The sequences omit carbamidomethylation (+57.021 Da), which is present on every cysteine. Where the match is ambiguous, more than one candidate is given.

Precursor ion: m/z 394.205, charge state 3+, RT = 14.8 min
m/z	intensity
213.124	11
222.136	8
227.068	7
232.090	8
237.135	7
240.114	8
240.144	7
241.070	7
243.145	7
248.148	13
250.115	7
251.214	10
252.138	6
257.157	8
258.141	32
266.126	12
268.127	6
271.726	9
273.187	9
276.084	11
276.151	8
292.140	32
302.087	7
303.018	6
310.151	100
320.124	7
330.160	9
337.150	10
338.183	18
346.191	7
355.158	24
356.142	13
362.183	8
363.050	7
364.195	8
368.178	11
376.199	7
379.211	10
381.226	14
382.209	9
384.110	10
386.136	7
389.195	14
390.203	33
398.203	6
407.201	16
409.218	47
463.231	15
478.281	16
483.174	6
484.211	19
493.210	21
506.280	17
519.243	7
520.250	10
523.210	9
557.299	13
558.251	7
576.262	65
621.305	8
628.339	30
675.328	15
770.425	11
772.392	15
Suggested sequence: ATHVPVGEDQK
Posterior probability: 0.99
Alternatives: none
PTMs: none; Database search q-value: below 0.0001; Observed mass: 1179.593 Da
Annotation:
213.124	11	none
222.136	8	none
227.068	7	none
232.090	8	none
237.135	7	int HV
240.114	8	none
240.144	7	none
241.070	7	none
243.145	7	none
248.148	13	none
250.115	7	none
251.214	10	none
252.138	6	none
257.157	8	none
258.141	32	y(2)-NH3+
266.126	12	none
268.127	6	none
271.726	9	none
273.187	9	none
276.084	11	none
276.151	8	none
292.140	32	b(3)-H2O+
302.087	7	none
303.018	6	none
310.151	100	b(3)+
320.124	7	none
330.160	9	none
337.150	10	none
338.183	18	int THV
346.191	7	none
355.158	24	none
356.142	13	none
362.183	8	none
363.050	7	none
364.195	8	none
368.178	11	none
376.199	7	none
379.211	10	none
381.226	14	a(4)+
382.209	9	none
384.110	10	none
386.136	7	none
389.195	14	none
390.203	33	y(3)+
398.203	6	none
407.201	16	none
409.218	47	b(4)+
463.231	15	none
478.281	16	a(5)+
483.174	6	none
484.211	19	none
493.210	21	none
506.280	17	b(5)+
519.243	7	y(4)+
520.250	10	none
523.210	9	none
557.299	13	none
558.251	7	y(5)-H2O+
576.262	65	y(5)+
621.305	8	none
628.339	30	none
675.328	15	y(6)+
770.425	11	none
772.392	15	y(7)+

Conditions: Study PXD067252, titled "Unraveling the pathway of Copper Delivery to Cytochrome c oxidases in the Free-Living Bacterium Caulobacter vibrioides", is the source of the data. The sample is from Caulobacter vibrioides NA1000. The study examines how Caulobacter vibrioides delivers copper to its aa3-type and cbb3-type cytochrome c oxidases, including the roles of the FixI ATPase, the PccA chaperone, CtaG and the outer membrane receptor TccA. Label-free proteomics compared whole-cell proteomes of wild type and Cu-trafficking or oxidase mutants, and of cells grown aerobically or microaerobically in PYE medium. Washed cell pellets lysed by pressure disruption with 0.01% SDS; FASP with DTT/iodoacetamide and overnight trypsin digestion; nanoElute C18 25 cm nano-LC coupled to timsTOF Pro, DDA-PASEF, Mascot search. Sample conditions: strain: NA1000; material: whole cells. Digestion enzyme: trypsin. MS instrument: timsTOF Pro.